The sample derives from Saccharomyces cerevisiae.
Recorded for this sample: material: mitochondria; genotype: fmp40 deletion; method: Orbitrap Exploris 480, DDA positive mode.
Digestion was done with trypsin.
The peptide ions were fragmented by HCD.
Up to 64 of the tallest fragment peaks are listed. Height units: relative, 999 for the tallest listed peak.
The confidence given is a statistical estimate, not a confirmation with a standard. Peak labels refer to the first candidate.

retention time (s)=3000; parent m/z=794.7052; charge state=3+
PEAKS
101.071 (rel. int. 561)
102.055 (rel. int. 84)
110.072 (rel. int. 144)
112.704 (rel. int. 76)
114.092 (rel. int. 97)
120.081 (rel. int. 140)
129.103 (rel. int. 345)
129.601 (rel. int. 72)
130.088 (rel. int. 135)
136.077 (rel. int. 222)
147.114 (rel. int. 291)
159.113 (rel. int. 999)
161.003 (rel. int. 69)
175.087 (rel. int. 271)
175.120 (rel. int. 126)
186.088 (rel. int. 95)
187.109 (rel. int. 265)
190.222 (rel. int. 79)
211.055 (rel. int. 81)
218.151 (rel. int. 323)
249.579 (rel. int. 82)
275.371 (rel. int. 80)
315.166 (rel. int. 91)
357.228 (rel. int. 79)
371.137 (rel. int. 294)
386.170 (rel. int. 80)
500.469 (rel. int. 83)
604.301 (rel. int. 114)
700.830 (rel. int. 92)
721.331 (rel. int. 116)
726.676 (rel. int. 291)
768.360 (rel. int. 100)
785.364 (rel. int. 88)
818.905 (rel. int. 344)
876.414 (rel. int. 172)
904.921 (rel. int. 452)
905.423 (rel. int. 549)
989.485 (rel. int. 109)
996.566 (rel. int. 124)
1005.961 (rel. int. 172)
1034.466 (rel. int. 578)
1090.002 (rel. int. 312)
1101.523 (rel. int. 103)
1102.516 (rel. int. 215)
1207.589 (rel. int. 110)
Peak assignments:
imm Q	101.071
imm E	102.055
imm F	120.081
y1-H2O	129.103
y1-NH3	130.088
y1	147.114
a2	159.113
internal QG	186.088
b2	187.109
y2	218.151
b3	315.166
y10++	604.301
b14++	768.360
y14++	818.905
y15++	876.414
y16++	904.921
y16++ isotope	905.423
y17++	1005.961
y18++	1034.466
y19-NH3++	1090.002
y10	1207.589
ID: SVQGW(+15.99)GDTAQEFGREELEEAK - high
Chemical formula: C101H152N28O39
Precursor error: +7.0 ppm
Intensity explained: 67%
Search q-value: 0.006
Protein: Mitochondrial outer membrane protein OM45 (OM45, P16547)
Organism: Saccharomyces cerevisiae
Precursor neutral mass: 2381.094 Da
Order not shown by the fragments: S1-V2, T8-E11, F12-R14, E15-E19